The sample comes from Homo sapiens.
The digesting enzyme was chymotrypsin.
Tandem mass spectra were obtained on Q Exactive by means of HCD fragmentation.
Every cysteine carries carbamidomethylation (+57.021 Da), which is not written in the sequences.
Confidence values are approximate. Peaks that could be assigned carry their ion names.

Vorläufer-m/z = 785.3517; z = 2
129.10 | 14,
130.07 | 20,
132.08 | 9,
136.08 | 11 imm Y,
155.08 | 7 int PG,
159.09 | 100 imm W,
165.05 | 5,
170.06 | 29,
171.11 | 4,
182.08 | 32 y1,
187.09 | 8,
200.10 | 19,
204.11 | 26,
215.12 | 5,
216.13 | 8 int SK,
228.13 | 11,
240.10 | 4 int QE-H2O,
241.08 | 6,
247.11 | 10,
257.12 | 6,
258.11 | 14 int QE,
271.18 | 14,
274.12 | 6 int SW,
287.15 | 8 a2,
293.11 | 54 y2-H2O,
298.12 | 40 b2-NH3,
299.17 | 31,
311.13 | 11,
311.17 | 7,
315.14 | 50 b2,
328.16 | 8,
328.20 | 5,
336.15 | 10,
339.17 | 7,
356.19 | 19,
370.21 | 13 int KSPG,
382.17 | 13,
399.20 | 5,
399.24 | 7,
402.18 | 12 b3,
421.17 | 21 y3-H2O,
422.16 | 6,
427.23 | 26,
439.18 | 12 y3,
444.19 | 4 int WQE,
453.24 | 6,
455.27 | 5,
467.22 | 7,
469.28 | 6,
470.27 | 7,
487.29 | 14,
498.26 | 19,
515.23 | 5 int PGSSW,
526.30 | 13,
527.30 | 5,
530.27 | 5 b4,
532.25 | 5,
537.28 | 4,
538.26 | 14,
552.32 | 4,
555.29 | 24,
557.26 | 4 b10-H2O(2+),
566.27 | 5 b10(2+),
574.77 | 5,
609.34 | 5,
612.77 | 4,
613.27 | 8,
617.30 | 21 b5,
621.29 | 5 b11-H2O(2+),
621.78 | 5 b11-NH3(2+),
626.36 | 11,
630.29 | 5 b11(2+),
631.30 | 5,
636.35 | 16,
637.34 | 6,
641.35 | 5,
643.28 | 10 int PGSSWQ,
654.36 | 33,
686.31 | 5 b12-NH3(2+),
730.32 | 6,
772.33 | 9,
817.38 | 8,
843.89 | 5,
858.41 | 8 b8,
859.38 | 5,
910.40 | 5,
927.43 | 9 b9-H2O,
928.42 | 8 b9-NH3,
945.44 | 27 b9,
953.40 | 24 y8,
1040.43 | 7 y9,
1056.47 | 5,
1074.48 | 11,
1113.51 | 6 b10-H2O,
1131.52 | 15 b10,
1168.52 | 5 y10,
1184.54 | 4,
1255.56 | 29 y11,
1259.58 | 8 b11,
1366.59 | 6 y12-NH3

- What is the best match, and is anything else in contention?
  WQSKSPGSSWQEY
Conf.: 99%
Next best: none in contention

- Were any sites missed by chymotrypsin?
  n = 2; after W1 and W10.